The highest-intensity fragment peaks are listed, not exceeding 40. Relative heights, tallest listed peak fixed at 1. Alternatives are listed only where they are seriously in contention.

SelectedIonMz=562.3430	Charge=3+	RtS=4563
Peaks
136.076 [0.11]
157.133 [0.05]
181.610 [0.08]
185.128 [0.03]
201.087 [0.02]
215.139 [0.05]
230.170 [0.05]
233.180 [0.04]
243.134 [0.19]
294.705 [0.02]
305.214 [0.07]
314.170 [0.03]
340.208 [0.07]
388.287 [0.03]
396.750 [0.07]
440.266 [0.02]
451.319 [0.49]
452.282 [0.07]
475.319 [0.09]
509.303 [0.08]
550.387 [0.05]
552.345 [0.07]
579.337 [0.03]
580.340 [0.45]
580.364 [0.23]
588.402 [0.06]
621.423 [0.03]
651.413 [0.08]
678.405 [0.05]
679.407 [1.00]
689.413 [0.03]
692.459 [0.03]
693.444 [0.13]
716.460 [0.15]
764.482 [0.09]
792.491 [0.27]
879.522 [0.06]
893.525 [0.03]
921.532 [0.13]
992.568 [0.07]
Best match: (tmtpro)-FGAVLEALEK(tmtpro)
Chance of being right: 0.99
Calculated monoisotopic mass: 1684.0057 Da | Precursor mass error: +0.9 ppm | Explained intensity: 77% | Cleavages seen: 9 of 9 | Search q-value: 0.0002 | Source protein: Coiled-coil and C2 domain-containing protein 1B (CC2D1B, Q5T0F9) | Protein positions: 316-325 | Species: Homo sapiens | Measured neutral mass: 1684.007 Da | Order not shown by the fragments: none
Annotated peaks: 451.319 = y1 | 580.364 = y2 | 693.444 = y3 | 764.482 = y4 | 893.525 = y5 | 452.282 = b1 | 509.303 = b2 | 580.340 = b3 | 679.407 = b4 | 792.491 = b5 | 921.532 = b6 | 992.568 = b7 | 552.345 = a3 | 651.413 = a4 | 157.133 = internal AL-CO | 185.128 = internal AL | 201.087 = internal EA | 215.139 = internal LE-CO | 243.134 = internal LE | 314.170 = internal LEA | 305.214 = intact tag

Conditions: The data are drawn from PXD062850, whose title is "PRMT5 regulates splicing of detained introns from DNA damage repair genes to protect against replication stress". The analysed material came from Homo sapiens. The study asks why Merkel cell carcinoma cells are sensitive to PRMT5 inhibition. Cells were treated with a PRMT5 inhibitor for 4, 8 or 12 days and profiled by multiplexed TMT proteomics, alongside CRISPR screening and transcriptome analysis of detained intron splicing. The sample: material: Merkel cell carcinoma cells. Enzyme: trypsin. Precursors were fragmented using HCD; instrument: Orbitrap Eclipse.